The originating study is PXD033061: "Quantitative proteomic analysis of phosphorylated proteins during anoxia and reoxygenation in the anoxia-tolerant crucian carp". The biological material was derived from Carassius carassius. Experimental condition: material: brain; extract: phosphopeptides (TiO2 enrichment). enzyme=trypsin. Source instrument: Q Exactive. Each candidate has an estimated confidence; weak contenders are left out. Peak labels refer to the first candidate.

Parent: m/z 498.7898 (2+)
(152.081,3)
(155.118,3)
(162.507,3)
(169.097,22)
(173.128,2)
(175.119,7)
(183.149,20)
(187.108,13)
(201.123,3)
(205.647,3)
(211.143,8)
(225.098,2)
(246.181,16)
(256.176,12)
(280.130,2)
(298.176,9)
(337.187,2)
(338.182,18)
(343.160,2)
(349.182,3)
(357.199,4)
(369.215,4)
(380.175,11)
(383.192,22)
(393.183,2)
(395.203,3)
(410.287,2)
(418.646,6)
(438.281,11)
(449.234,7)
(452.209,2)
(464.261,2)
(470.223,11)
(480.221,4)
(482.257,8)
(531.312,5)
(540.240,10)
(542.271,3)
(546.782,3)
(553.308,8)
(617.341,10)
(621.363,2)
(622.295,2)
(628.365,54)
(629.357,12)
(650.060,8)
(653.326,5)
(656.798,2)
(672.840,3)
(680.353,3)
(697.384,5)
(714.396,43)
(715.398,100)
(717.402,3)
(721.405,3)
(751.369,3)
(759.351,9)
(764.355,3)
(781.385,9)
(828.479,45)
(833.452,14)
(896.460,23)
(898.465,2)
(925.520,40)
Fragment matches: 169.097 -> b2; 173.128 -> int. IS-CO; 183.149 -> int. PI-CO; 201.123 -> int. IS; 211.143 -> int. PI; 246.181 -> y2; 298.176 -> int. PIS; 369.215 -> b4; 383.192 -> int. PGLD; 482.257 -> int. PGLDV; 531.312 -> y5; 628.365 -> y6; 697.384 -> y7-H2O; 715.398 -> y7; 828.479 -> y8
Candidate: APISPGLDVK
Probability correct: 0.99
PTMs: none | Elemental formula: C45H77N11O14 | Bond coverage: 5 of 9 | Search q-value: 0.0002 | Observed mass: 995.565 Da | Residues whose order the peaks leave open: A1-P2, G6-D8, V9-K10